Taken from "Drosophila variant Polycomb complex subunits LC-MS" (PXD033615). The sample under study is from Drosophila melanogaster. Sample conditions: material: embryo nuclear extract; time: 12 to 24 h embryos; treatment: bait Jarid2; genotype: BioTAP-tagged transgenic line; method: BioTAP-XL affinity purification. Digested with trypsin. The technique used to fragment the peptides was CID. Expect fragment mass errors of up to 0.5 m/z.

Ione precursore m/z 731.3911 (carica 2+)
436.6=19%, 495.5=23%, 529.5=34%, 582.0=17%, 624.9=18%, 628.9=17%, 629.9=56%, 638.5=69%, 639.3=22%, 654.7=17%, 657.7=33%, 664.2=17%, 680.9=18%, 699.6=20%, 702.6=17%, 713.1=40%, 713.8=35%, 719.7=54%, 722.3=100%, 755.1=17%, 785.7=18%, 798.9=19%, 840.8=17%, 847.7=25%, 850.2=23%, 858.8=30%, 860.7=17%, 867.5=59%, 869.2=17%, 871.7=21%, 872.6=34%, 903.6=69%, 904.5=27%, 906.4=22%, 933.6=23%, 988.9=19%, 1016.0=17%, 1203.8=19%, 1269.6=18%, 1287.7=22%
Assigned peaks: 529.5 [y4] | 657.7 [y5 +Q] | 785.7 [y6 +Q] | 582.0 [y9++ +M(ox)TE] | 638.5 [y10++ +L] | 933.6 [b8] | 1287.7 [b11 +QLL] | 1269.6 [b11-H2O] | 722.3 [prec-H2O++]
Candidate peptides:
1. SVLM(ox)TEQQQLLR	0.99
PTMs: oxidation on M4
Calculated mass: 1460.7657 Da
Precursor mass error: +1.3 ppm
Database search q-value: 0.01